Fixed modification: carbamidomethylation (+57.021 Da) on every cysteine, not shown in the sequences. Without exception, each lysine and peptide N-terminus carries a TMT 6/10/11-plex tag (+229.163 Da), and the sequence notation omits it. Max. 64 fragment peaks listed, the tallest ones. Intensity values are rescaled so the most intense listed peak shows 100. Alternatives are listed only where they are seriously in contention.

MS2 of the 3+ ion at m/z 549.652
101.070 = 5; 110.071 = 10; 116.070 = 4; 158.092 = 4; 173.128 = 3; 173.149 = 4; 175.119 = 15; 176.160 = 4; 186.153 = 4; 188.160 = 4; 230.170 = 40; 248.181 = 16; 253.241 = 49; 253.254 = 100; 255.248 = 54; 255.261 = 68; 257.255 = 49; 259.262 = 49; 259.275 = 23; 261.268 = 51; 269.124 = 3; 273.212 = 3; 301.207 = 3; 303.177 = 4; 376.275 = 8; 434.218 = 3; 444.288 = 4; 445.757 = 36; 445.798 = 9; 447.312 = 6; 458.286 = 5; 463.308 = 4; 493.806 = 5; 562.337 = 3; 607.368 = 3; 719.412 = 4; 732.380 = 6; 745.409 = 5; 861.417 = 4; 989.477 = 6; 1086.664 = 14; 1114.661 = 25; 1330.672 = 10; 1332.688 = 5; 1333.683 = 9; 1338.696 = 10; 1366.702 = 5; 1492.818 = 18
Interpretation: AKQEAQVMQR, highly likely
Modifications: only the fixed ones | Formula: C64[13C]8H125N19[15N]2O20S | Matched intensity: 19% | Bonds covered: 9 of 9 | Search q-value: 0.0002 | From protein: E1A-binding protein p400 (MGAL_10B068476, A0A8B6CKC5) | Protein positions: 376-385 | Organism: Mytilus galloprovincialis | Observed mass: 1645.934 Da | Residues the ladder does not order: none
Identified fragments:
* 230.170 = intact tag
* 1114.661 = b6
* 175.119 = y1
* 1086.664 = a6
* 732.380 = y6
* 989.477 = y8
* 458.286 = b4++
* 493.806 = b5++
* 101.070 = immonium Q
* 861.417 = y7
* 158.092 = y1-NH3
* 303.177 = y2
* 273.212 = a1
* 301.207 = b1
* 434.218 = y3
* 607.368 = b7++

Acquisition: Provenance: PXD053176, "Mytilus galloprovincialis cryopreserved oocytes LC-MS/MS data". Organism of origin: Mytilus galloprovincialis. Experimental condition: material: oocytes; multiplexed conditions: seawater control, DMSO 1.5 M, ethylene glycol 1.5 M, each cryoprotectant with flash freezing or monitored slow freezing; fraction: 5. Proteins were digested with trypsin. Which instrument? LTQ Orbitrap Elite.